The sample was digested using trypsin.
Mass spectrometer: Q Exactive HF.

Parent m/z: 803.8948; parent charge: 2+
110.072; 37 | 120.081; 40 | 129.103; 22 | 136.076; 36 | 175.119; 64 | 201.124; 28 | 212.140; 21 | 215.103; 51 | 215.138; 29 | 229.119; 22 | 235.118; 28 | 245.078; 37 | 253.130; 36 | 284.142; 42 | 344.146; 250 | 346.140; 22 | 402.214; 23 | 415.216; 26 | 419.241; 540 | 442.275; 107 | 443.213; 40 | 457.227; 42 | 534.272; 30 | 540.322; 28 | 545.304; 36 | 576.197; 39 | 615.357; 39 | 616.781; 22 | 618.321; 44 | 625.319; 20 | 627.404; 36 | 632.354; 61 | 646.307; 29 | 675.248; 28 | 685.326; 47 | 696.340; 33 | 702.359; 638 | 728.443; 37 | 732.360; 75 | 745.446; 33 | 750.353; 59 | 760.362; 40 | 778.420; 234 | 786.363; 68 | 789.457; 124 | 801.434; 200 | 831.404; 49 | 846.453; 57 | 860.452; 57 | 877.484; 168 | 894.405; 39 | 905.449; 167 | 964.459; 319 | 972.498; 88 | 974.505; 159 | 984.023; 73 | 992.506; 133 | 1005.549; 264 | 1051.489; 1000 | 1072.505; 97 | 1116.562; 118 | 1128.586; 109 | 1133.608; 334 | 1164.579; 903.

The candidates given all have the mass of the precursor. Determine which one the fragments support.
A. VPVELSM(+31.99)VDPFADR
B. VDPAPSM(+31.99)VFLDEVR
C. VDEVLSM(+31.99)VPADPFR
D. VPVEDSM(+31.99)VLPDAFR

Option C. For the b and y ions, the match counts are 1 for A, 4 for B, 11 for C and 2 for D.

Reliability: very likely
Explained peaks:
y1: 175.119
y3: 419.241
y4: 534.272
y6: 702.359
y7: 801.434
y8: 964.459
y9: 1051.489
y10: 1164.579
b2: 215.103
b3: 344.146
b4: 443.213
y3-NH3: 402.214
y6-NH3: 685.326
b6-H2O: 625.319
int(LS): 201.124
int(EV): 229.119
int(DE): 245.078
immonium F: 120.081